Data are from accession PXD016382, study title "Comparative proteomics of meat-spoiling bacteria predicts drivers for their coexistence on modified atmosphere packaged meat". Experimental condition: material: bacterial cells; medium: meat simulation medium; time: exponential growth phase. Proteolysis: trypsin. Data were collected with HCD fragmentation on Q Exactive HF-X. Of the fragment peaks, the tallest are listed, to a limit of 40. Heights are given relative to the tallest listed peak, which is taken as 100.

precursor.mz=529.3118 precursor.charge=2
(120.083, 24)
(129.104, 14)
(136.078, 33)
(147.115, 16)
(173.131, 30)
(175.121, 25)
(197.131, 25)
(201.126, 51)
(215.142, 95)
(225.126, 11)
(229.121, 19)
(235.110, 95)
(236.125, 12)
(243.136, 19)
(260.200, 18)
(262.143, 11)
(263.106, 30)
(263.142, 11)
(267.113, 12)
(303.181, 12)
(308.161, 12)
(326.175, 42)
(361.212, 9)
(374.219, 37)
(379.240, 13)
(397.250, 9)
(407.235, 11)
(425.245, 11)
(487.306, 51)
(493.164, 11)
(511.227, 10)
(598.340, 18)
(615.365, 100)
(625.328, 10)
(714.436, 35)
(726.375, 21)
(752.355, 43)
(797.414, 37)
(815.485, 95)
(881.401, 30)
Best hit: EITVQLAQR, 0.99
Modifications: none | Molecular formula: C45H80N14O15 | Calculated monoisotopic mass: 1056.5928 Da | Precursor error: +15.4 ppm | Explained intensity: 54% | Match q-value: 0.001 | Stretches of unproven order: E1-I2
Peak annotations: y1 = 175.121; y2 = 303.181; y3 = 374.219; y4 = 487.306; y5 = 615.365; y6 = 714.436; y7 = 815.485; b2 = 243.136; y5-NH3 = 598.340; b2-H2O = 225.126; b3-H2O = 326.175; b4-H2O = 425.245; a2 = 215.142; internal-TV-CO = 173.131; internal-TV = 201.126
Further peaks fit a co-eluting peptide: DFATTYVDK (2+), giving y1 = 147.115; y2 = 262.143; b2 = 263.106; y3 = 361.212; y5 = 625.328; y6 = 726.375; y7 = 797.414